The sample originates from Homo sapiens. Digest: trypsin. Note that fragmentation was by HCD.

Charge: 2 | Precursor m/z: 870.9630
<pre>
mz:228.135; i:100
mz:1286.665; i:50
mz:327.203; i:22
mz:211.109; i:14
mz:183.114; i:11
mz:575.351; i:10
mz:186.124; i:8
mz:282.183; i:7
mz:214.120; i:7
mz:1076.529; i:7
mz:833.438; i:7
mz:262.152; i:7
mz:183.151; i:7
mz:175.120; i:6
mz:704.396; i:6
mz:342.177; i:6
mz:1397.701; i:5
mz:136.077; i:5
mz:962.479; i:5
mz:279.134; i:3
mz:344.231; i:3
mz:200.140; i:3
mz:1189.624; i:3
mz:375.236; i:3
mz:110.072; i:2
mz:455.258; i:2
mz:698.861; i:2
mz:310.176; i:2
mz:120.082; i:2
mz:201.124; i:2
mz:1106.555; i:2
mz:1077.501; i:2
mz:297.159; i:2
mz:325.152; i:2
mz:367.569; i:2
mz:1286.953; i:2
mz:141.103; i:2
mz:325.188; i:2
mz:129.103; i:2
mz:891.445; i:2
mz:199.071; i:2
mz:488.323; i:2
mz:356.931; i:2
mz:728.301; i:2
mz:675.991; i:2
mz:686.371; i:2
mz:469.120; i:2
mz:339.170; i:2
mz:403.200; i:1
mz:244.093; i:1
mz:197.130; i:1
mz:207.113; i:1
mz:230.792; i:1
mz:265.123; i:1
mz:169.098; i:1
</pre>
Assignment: INVQPLNEQ(+0.98)ESLLSR
Assignment confidence: 0.99
Error: +3.5 ppm
Protein: Tubby-related protein 2 (TULP2, O00295)
Residues: 419-433
Matched peaks: [(175.120, "y1"), (262.152, "y2"), (375.236, "y3"), (488.323, "y4"), (575.351, "y5"), (704.396, "y6"), (833.438, "y7"), (962.479, "y8"), (1076.529, "y9"), (1189.624, "y10"), (1286.665, "y11"), (228.135, "b2"), (327.203, "b3"), (455.258, "b4"), (1397.701, "y12-NH3"), (698.861, "y12-H2O++"), (211.109, "b2-NH3"), (310.176, "b3-NH3"), (200.140, "a2"), (183.114, "internal-SL-H2O"), (186.124, "internal-NV-CO"), (201.124, "internal-SL"), (214.120, "internal-NV"), (244.093, "internal-NE"), (325.188, "internal-VQP"), (342.177, "internal-NVQ")]